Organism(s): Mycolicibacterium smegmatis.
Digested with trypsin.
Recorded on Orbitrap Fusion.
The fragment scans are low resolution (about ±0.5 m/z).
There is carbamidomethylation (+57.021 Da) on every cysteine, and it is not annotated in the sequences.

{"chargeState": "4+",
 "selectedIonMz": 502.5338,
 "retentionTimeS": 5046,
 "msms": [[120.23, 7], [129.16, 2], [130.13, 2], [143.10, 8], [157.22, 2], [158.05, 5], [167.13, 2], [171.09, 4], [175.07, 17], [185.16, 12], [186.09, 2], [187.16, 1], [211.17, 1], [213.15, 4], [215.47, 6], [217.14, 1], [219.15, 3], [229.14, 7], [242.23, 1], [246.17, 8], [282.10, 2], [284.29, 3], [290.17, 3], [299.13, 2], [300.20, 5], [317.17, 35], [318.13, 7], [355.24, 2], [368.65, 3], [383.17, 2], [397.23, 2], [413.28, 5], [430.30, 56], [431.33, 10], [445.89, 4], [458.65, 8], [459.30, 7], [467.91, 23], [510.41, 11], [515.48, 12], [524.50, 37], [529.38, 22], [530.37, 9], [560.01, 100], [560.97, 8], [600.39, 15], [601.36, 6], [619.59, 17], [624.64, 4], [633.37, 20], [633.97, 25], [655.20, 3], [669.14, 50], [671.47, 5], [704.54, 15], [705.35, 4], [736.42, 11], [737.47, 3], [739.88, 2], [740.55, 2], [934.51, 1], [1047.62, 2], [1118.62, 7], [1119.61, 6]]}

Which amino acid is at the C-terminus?
Arginine [R].

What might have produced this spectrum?
1. LVDRHDPTLAFAAAVLAAR: very strong

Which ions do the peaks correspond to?
immonium F 120.23
y1-17 158.05
y1 175.07
a2 185.16
b2 213.15
y2-17 229.14
y2 246.17
y3-18 299.13
y3 317.17
b6^2 368.65
y4-17 413.28
y4 430.30
y4 iso1 431.33
b8^2 467.91
b9-18^2 515.48
b9^2 524.50
y5 529.38
y5 iso1 530.37
b10^2 560.01
y6 600.39
y6 iso1 601.36
b11^2 633.37
b12^2 669.14
y7 671.47
b13^2 704.54
b6 736.42
b6 iso1 737.47
b8 934.51
b9 1047.62
b10 1118.62

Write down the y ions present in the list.
y1, y2, y3, y4, y5, y6 and y7.

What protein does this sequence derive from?
N-carbamoyl-L-amino acid hydrolase (MSMEG_1180, A0QRN4), residues 232 to 250.